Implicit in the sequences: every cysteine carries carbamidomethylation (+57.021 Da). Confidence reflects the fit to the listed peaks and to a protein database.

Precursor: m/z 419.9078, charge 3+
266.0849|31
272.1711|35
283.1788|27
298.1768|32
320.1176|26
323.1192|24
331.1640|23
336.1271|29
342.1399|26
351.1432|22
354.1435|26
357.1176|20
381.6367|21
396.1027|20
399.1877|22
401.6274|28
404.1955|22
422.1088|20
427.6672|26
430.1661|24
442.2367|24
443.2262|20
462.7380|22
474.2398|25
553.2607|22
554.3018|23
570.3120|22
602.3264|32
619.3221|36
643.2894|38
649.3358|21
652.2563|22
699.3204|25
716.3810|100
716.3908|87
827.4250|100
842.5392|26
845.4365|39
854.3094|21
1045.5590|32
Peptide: VLSLEPTDKQK
Estimated probability: 0.90
Mods: none
Formula: C55H96N14O19
Error: +3.1 ppm
Bond coverage: 3 of 10
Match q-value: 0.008
Protein's organism: Caulobacter vibrioides
Peak labels:
716.3908,y6
845.4365,y7
1045.5590,y9
602.3264,y5-NH3
827.4250,y7-H2O

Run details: Taxonomy: Caulobacter vibrioides NA1000. Experimental condition: strain: NA1000; medium: PYE. Protease used: trypsin. Recorded on timsTOF Pro.